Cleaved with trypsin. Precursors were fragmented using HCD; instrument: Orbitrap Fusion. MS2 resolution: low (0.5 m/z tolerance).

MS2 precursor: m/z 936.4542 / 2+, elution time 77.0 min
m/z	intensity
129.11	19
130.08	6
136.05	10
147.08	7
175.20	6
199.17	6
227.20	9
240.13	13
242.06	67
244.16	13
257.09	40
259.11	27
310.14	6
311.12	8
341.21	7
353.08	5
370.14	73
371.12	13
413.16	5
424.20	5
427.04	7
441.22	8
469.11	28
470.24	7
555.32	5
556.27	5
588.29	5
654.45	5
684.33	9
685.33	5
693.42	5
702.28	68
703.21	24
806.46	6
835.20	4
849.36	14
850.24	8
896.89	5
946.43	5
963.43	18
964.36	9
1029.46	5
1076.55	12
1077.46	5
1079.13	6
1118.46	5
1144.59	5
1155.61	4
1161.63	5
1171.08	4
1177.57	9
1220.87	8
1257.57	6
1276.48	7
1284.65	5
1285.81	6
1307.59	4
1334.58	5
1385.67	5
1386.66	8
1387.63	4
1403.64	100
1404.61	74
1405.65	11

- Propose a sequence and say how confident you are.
  (+42.01)-AQQVPETINFPAEEEK, 0.99

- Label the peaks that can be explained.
  129.11 y1-H2O, 147.08 y1, 242.06 b2, 259.11 y2-NH3, 353.08 b3-NH3, 370.14 b3, 371.12 b3 M+1, 441.22 a4, 469.11 b4, 470.24 b4 M+1, 588.29 y5-NH3, 684.33 y6-H2O, 702.28 y6, 703.21 y6 M+1, 849.36 y7, 850.24 y7 M+1, 946.43 y8-NH3, 963.43 y8, 964.36 y8 M+1, 1076.55 y9, 1077.46 y9 M+1, 1177.57 y10, 1385.67 y12-H2O, 1386.66 y12-NH3, 1387.63 y12-NH3 M+1, 1403.64 y12, 1404.61 y12 M+1

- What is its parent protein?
  Isoleucine--tRNA ligase, cytoplasmic (iars1.S, Q6P284), residues 2 to 17 (not unique: other genes encoding it, 2).

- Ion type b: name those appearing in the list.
  b2, b3 and b4.

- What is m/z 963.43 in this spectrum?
  The signal at m/z 963.43 is annotated y8: the last 8 residues (NFPAEEEK), charge 1+.

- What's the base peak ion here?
  Peak m/z 1403.64 -> y12: the last 12 residues (PETINFPAEEEK), charge 1+.